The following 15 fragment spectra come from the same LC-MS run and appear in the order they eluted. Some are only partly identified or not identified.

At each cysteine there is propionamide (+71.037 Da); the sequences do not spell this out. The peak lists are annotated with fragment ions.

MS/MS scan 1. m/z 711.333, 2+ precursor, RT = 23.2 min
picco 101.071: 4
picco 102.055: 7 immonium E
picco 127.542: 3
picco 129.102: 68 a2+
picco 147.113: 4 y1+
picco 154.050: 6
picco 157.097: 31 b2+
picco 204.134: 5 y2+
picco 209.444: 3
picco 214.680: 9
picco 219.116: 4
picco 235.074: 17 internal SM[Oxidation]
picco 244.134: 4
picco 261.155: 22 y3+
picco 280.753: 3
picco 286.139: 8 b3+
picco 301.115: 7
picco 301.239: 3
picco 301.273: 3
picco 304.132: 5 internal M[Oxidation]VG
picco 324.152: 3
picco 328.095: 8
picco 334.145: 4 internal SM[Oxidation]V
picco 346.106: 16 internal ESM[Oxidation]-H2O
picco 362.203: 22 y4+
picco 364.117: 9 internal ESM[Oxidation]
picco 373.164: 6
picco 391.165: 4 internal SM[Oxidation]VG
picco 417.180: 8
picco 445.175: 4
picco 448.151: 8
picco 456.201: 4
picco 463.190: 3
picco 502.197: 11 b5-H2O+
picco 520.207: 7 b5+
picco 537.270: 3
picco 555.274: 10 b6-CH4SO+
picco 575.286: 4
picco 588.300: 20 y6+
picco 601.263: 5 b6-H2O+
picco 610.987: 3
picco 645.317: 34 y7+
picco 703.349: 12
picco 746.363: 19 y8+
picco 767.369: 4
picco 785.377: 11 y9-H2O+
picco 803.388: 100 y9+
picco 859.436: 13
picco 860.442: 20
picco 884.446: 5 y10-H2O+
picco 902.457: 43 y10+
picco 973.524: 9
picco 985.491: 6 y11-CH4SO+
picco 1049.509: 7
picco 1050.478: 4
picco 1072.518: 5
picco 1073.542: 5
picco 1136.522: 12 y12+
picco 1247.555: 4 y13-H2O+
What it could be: {"GVESM[Oxidation]VGTGPETGGK": "firm, 99%"}

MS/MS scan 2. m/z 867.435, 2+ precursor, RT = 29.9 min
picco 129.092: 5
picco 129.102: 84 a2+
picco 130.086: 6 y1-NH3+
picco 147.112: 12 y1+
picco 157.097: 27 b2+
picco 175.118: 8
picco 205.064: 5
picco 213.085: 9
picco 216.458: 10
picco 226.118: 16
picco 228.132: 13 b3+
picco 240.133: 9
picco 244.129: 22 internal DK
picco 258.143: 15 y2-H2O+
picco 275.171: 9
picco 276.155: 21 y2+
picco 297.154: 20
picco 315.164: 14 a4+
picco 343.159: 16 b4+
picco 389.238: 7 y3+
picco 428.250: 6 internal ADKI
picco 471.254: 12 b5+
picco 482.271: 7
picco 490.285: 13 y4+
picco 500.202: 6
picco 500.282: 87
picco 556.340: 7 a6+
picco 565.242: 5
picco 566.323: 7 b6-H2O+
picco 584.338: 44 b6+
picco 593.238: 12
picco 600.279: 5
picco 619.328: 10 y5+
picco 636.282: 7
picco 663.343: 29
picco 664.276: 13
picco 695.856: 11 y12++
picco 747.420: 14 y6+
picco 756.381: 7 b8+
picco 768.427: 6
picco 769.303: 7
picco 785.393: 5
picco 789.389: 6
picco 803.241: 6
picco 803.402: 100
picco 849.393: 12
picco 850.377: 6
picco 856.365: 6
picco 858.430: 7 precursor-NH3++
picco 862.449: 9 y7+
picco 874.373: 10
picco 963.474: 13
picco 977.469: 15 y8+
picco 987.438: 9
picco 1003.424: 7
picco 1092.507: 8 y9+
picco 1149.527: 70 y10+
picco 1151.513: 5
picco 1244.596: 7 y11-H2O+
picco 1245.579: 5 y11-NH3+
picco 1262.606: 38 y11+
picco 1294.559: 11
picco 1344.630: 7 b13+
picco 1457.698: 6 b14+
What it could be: {"GVADKIGDDDKETIEK via the M+1 peak": "firm, 99%"}

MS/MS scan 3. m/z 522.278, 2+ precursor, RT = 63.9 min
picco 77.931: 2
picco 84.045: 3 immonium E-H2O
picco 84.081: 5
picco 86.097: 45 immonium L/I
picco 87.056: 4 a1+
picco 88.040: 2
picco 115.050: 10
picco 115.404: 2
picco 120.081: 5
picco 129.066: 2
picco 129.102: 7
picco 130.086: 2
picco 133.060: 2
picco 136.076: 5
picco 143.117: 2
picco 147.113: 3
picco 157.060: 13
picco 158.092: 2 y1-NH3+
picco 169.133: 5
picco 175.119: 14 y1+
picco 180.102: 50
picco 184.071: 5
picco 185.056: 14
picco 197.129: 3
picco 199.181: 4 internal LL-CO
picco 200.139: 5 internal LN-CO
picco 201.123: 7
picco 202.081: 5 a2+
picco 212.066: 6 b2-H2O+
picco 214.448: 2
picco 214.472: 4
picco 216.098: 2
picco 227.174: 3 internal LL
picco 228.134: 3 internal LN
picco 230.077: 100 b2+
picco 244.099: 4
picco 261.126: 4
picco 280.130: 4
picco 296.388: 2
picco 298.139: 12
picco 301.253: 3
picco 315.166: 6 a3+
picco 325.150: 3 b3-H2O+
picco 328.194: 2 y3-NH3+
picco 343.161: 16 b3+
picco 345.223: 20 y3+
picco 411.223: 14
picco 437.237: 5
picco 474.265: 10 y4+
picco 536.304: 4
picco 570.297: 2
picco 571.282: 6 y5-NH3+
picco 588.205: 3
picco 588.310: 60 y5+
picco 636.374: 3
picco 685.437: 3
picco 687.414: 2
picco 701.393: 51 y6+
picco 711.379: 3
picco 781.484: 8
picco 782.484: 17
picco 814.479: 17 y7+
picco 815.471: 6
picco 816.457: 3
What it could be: {"NN[Deamidated]LLNEGIR": "fair, 70%", "N[Deamidated]NLLNEGIR": "speculative, 25%"}
Too few site-determining ions to place the modification firmly.

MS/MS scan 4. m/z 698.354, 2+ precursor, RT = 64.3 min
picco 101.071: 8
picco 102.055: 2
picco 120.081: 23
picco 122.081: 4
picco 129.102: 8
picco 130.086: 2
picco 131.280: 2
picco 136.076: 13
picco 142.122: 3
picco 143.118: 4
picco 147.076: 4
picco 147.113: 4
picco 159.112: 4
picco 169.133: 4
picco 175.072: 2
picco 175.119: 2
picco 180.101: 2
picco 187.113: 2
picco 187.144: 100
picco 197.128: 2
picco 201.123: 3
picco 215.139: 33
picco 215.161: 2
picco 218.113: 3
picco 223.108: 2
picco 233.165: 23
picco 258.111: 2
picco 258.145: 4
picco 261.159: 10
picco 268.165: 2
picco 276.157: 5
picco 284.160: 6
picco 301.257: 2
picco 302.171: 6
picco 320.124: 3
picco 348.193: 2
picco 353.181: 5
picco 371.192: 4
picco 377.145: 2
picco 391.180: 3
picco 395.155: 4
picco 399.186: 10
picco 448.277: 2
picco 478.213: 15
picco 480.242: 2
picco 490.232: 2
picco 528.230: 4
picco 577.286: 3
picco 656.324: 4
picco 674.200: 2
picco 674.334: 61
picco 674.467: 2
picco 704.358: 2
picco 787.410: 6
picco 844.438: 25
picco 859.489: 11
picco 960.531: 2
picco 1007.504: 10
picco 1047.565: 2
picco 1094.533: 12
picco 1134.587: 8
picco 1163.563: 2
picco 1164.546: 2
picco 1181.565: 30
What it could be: not identified

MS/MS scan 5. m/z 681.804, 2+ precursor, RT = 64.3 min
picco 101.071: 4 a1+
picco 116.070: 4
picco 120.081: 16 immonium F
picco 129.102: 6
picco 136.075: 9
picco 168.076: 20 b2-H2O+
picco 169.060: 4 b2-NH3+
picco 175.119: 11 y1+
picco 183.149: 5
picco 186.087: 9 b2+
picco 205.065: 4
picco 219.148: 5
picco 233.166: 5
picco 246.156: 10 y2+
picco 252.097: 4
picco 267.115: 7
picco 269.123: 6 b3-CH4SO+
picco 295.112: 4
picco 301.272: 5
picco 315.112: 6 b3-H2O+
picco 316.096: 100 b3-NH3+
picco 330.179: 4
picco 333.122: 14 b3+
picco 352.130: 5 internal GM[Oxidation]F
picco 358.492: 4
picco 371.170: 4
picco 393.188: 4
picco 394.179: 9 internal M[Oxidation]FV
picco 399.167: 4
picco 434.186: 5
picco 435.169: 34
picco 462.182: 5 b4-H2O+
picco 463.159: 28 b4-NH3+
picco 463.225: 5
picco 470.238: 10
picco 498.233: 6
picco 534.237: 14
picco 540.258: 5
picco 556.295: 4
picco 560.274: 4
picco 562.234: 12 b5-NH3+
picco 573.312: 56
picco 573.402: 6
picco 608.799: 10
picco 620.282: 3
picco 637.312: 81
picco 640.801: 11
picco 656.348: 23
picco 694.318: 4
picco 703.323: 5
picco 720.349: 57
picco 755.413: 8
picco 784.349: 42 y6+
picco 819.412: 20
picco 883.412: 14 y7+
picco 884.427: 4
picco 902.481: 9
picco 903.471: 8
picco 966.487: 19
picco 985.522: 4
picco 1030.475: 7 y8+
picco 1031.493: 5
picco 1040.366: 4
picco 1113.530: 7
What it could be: {"QGM[Oxidation]FVMPFM[Dioxidation]AR": "tentative, 55%", "QGM[Oxidation]FVM[Dioxidation]PFMAR": "speculative, 35%"}
Too few site-determining ions to place the modification firmly.

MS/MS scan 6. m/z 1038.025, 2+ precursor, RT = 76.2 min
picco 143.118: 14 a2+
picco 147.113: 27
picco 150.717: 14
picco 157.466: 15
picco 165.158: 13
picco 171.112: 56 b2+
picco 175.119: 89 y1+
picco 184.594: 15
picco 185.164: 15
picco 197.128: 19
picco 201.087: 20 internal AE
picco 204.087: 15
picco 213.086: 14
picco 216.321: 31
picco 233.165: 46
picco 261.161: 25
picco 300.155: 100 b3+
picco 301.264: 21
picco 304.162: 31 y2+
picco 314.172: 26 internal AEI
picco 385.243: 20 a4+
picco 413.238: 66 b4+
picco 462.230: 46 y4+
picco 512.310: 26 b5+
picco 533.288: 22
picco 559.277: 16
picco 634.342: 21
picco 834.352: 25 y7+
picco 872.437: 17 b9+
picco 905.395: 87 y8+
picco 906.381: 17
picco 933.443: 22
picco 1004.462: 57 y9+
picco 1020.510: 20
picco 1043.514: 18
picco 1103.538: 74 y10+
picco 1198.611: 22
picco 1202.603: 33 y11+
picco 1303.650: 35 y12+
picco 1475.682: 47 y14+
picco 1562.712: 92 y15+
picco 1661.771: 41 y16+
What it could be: {"VAEIVSGDTVVVAEQDGTER via the M+1 peak": "firm, 99%"}

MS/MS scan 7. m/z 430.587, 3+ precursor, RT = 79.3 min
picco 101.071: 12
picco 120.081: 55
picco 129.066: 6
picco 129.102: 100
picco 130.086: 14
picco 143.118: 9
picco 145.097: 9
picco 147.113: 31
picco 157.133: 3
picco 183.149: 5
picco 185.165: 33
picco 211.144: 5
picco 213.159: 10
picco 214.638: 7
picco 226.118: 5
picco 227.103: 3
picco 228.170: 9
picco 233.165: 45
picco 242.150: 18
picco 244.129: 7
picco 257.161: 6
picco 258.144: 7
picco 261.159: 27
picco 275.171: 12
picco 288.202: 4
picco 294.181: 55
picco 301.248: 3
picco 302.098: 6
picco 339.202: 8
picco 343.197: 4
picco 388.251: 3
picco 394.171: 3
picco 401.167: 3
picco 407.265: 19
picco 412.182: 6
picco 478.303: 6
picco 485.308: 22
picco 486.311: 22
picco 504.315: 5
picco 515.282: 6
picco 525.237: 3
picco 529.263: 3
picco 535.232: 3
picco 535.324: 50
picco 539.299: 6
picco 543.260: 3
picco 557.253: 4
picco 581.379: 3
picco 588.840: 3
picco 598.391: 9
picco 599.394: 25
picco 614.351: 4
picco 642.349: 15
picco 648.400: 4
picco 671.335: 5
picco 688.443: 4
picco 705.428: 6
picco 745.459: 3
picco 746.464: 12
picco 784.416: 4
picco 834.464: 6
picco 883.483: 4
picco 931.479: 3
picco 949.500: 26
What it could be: none found

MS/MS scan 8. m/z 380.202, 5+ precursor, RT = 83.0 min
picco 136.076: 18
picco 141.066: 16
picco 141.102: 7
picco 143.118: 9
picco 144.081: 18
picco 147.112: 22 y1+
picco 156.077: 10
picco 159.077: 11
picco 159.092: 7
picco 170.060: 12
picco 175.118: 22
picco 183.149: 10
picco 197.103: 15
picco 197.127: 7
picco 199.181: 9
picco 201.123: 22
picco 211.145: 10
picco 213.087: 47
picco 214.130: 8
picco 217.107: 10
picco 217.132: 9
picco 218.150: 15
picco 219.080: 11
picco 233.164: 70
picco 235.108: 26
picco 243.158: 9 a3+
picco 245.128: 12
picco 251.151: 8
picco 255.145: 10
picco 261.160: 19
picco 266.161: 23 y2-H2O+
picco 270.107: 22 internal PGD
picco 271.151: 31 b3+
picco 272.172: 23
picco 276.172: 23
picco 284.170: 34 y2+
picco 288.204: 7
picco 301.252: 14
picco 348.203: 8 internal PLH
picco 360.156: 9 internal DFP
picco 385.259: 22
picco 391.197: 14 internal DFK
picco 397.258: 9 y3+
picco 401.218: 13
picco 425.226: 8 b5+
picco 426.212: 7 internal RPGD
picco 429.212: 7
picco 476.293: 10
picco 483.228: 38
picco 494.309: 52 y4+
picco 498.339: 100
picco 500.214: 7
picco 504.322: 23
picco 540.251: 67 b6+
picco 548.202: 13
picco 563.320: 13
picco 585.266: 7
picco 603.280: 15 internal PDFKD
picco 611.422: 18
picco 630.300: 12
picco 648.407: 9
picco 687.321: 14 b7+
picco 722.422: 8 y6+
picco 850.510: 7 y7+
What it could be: {"GGRPGDFPDFKDIPLHK via the M+1 peak": "firm, 99%"}

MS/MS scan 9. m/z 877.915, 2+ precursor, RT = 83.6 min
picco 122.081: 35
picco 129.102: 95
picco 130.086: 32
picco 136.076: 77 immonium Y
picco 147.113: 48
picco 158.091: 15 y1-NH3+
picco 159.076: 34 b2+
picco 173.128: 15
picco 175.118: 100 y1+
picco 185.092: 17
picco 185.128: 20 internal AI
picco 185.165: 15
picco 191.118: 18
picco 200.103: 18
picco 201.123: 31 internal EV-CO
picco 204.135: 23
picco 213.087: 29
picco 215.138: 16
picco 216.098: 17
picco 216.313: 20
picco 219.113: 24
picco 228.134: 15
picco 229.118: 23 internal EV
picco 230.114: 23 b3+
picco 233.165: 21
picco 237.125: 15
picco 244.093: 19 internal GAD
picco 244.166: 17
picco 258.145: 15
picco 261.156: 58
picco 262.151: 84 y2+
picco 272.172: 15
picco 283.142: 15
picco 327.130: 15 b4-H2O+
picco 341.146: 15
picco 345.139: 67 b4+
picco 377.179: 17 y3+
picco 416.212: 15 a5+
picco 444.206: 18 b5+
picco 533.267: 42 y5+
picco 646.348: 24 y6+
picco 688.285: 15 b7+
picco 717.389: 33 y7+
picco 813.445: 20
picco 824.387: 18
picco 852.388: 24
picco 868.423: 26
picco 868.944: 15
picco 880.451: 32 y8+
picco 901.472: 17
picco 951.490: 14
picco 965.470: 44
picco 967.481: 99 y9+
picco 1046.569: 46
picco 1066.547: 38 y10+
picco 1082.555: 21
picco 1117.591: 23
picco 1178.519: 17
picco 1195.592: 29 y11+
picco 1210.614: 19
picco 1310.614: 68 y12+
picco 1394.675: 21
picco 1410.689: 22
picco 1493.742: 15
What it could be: {"TGADVDEVSYAIGVDSR via the M+1 peak": "firm, 99%"}

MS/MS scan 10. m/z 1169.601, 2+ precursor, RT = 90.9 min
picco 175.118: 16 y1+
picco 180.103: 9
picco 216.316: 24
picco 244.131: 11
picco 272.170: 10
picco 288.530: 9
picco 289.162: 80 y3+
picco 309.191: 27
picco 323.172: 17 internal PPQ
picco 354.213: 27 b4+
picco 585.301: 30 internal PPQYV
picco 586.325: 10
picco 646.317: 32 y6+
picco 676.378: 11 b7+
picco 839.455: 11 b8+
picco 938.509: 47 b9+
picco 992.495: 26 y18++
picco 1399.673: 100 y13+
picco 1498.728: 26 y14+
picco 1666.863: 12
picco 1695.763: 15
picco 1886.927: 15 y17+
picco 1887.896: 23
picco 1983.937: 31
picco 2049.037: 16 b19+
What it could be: {"KGPAPPQYVPTQAQLDELDGGR via the M+1 peak": "good, 90%"}

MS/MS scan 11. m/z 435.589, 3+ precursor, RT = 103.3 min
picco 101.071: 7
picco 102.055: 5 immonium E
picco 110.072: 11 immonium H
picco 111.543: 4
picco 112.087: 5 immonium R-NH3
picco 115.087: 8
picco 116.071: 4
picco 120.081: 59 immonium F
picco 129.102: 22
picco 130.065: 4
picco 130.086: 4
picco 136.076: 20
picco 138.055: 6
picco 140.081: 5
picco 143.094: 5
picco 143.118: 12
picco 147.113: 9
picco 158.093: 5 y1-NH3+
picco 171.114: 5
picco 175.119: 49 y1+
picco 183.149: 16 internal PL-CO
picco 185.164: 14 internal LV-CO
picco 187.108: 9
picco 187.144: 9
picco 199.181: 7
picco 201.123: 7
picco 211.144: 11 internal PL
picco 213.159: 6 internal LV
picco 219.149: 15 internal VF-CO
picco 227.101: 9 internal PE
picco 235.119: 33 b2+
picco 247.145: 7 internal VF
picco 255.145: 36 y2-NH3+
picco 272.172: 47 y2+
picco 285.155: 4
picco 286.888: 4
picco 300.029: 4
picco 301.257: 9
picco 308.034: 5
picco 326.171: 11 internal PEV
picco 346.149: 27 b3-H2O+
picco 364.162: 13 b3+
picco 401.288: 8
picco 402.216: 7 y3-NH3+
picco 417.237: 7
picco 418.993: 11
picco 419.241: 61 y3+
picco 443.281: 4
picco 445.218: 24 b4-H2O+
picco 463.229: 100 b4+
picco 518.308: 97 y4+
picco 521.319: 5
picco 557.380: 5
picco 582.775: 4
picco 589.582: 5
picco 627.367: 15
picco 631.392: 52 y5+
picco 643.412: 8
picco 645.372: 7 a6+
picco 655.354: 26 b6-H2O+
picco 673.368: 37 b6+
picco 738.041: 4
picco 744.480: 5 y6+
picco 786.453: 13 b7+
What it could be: {"HPEVPLLVFPR via the M+1 peak": "firm, 99%"}

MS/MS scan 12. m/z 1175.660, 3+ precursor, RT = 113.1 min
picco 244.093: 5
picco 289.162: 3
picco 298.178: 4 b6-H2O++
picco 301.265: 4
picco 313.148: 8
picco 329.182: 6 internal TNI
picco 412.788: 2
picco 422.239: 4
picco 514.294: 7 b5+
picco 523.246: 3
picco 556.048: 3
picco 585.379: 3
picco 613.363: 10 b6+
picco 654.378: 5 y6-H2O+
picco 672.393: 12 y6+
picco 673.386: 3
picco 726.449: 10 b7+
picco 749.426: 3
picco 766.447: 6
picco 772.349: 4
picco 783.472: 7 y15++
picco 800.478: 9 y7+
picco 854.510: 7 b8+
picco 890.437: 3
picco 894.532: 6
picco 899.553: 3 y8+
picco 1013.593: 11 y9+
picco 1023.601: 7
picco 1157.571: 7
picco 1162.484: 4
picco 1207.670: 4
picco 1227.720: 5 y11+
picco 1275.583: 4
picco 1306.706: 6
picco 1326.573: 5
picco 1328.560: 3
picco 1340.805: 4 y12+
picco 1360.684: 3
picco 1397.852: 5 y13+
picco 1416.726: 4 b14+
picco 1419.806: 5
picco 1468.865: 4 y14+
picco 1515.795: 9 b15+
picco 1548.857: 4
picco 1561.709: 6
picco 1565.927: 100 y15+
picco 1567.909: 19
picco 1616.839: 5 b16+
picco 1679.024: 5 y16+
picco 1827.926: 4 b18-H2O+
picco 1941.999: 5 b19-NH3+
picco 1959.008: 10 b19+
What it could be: {"GKTNIVIQSTSGTEVTQTIPAGLTINVKPTDVIK via the M+1 peak": "firm, 99%"}

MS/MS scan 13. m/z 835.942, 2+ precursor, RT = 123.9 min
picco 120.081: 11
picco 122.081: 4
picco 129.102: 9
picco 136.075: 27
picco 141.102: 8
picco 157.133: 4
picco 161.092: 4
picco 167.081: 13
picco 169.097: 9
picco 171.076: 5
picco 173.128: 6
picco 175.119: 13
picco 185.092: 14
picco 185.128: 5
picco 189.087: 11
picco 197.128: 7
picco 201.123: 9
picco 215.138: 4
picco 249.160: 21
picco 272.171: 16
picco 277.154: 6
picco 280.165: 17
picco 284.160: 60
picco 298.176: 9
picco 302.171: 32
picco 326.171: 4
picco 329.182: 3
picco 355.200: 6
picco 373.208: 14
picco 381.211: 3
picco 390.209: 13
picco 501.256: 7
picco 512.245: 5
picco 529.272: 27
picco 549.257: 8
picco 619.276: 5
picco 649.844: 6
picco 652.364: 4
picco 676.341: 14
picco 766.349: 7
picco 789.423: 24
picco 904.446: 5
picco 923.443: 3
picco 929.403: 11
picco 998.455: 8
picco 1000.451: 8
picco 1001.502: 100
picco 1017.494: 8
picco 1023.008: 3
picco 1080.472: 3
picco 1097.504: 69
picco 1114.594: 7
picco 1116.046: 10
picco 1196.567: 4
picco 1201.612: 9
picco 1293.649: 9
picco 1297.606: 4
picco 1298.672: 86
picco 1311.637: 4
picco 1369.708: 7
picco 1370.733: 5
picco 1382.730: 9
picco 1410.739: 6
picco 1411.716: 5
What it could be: none found

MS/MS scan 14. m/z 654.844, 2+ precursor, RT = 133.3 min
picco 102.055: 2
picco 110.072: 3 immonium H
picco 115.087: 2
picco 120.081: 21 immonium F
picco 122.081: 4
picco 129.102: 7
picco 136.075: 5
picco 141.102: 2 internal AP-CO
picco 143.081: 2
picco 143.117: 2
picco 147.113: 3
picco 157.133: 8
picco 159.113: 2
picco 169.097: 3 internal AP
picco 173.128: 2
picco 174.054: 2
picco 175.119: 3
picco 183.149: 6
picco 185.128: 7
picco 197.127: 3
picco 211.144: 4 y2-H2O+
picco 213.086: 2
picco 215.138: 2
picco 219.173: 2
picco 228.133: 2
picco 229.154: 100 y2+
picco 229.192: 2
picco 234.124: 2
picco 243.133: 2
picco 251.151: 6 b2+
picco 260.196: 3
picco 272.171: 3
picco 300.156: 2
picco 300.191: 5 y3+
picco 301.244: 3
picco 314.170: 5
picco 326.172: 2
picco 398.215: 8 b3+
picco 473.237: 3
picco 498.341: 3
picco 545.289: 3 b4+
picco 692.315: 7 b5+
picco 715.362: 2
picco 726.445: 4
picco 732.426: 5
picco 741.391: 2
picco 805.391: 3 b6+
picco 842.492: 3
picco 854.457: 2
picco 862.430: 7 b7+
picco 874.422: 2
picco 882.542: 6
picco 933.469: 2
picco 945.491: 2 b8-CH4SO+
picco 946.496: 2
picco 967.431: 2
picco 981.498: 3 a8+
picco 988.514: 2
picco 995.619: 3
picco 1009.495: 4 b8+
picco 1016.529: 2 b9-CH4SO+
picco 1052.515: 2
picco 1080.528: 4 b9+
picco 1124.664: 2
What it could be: {"LHFFM[Oxidation]IGFAPL": "firm, 99%"}

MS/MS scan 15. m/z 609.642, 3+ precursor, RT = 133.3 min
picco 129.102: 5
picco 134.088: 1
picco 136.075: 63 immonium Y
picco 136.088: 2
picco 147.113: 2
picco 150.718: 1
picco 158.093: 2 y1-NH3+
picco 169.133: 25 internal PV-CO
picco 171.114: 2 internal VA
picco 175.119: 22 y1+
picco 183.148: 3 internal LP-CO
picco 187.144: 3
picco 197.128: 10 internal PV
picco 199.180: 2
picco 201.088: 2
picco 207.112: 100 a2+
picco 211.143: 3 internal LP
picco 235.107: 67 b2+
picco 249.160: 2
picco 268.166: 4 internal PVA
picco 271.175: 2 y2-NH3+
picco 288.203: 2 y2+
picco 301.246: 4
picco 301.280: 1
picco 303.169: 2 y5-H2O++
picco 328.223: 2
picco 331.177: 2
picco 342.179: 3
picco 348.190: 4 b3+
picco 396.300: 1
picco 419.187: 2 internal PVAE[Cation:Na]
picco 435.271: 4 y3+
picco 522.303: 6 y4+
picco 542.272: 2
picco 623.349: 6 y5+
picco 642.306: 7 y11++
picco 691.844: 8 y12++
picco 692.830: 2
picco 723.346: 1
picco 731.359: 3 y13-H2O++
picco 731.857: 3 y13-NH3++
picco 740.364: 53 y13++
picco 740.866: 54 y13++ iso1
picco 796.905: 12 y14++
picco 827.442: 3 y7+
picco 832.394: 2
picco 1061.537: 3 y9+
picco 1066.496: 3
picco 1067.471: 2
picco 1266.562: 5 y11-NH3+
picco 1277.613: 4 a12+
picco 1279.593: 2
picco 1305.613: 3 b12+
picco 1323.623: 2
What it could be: {"AYLPVAESFGFTSFLR with a sodium ion in place of a proton (+21.982 Da) (unlocalised)": "good, 90%"}

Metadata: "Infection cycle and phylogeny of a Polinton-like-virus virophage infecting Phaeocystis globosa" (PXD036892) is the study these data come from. The peptides result from digestion with trypsin. The technique used to fragment the peptides was HCD.